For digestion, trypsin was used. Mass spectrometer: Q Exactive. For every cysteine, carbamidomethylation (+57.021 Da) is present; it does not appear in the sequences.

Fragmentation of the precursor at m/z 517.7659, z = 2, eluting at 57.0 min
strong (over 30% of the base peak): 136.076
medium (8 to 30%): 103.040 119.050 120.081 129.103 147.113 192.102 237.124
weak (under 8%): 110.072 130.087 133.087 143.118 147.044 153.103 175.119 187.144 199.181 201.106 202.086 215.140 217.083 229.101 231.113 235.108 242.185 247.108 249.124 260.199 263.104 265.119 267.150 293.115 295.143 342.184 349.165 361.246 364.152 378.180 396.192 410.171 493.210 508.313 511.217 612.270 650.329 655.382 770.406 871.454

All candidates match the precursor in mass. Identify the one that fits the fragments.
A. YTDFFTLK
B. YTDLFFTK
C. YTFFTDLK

A; YTDFFTLK. Tally of matched b and y ions: 8 for A, 5 for B and 5 for C.

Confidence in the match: high
Peaks accounted for:
y1	147.113
y2	260.199
y3	361.246
y4	508.313
y5	655.382
y6	770.406
y7	871.454
b2	265.119
y1-H2O	129.103
y1-NH3	130.087
y2-H2O	242.185
b2-H2O	247.108
a2	237.124
internal TL-CO	187.144
internal TL	215.140
internal TD	217.083
internal FT-H2O	231.113
internal DF-CO	235.108
internal FT	249.124
internal DF	263.104
internal FF-CO	267.150
internal FF	295.143
internal TDF	364.152
internal FFT-H2O	378.180
internal FFT	396.192
internal DFF	410.171
internal TDFF	511.217
imm F	120.081
imm Y	136.076